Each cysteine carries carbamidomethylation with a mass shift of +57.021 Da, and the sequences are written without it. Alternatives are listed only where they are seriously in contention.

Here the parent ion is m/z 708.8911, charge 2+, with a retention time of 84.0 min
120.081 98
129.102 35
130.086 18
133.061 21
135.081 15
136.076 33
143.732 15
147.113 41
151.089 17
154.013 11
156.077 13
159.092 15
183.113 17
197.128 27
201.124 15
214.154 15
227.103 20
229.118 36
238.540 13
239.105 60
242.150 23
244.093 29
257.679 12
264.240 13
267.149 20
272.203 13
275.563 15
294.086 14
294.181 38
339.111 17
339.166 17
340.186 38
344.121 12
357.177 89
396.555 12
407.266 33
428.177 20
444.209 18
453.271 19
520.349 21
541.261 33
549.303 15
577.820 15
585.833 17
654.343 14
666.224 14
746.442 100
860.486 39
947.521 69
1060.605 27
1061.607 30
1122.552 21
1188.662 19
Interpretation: LDQLSNPELLFK, 99%
Chemical formula: C65H105N15O20 | Theoretical neutral mass: 1415.7660 Da | Cleavages seen: 9 of 11 | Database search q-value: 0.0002 | Order not shown by the fragments: L1-D2, P7-E8
Peak assignments:
ion	m/z
y6	746.442
Imm-F	120.081
b3	357.177
y8	947.521
y1	147.113
y7	860.486
int(PEL)	340.186
y2	294.181
b2	229.118
y1-H2O	129.102
y3	407.266
y9 13C	1061.607
int(DQ)	244.093
y9	1060.605
int(QL)	242.150
y4	520.349
int(PE)	227.103
int(SNPE)	428.177
y10	1188.662
int(PELL)	453.271
int(DQLS)	444.209
y1-NH3	130.086
b3-H2O	339.166
y10-H2O 2+	585.833
a2	201.124
int(QL-CO)	214.154

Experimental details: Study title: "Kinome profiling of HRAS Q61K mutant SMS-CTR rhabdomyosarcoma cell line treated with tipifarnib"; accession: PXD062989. Sample: Homo sapiens. Experimental condition: strain: SMS-CTR; material: rhabdomyosarcoma cell line; genotype: HRAS Q61K mutant; extract: multiplexed kinase inhibitor bead enrichment. Enzymatic digestion was performed using trypsin. Instrument: Q Exactive HF (fragmentation by HCD).